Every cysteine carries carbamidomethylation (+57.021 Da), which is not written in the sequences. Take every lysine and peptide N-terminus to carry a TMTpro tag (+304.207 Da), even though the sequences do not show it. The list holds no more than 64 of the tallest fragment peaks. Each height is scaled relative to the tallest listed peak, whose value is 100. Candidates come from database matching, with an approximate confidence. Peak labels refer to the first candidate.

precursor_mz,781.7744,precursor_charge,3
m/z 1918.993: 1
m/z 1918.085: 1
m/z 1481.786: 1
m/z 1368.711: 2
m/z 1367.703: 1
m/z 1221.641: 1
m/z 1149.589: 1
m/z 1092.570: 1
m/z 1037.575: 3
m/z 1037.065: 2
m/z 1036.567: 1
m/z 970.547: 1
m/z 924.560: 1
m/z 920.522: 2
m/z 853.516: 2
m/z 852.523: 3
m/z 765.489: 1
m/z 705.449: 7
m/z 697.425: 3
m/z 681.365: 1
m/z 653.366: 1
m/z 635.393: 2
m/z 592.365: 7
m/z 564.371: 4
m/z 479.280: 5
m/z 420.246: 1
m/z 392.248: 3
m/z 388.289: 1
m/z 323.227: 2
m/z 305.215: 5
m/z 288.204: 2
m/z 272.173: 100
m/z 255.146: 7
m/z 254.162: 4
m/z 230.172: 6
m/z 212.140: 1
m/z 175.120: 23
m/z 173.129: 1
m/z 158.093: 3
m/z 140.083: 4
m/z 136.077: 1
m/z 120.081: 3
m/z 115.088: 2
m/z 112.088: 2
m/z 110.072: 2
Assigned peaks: y1 +R 175.120 | y2 +P 272.173 | b1 +S 392.248 | b2 +S 479.280 | b3 +I 592.365 | b4 +I 705.449 | b5 +F 852.523 | b14++ 1036.567 | y1-NH3 158.093 | y2-H2O 254.162 | y2-NH3 255.146 | b12-H2O++ 920.522 | b13-NH3++ 970.547 | a3 564.371 | imm. R-NH3 112.088 | imm. F 120.081 | intact tag 305.215 | b14++ M+1 1037.065 | b14++ M+2 1037.575
Likeliest peptide: SSIIFAGGDKWSVDPR 99%
Elemental formula: C94[13C]14H169N23[15N]4O30; Monoisotopic mass: 2342.2880 Da; Precursor mass error: +5.7 ppm; Explained intensity: 80%; Bonds covered: 7 of 15; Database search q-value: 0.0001; Source protein: Neuronal growth regulator 1 (Negr1, Q80Z24); Observed mass: 2342.301 Da; Order taken from the database: A6-D14

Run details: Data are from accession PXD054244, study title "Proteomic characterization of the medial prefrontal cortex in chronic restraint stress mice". This one is from Mus musculus. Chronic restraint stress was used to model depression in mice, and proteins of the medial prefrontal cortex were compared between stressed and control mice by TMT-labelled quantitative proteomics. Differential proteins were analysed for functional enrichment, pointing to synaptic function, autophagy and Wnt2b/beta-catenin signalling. The sample: material: medial prefrontal cortex. The digest was prepared with trypsin. The experiment used Orbitrap Fusion Lumos as its mass spectrometer.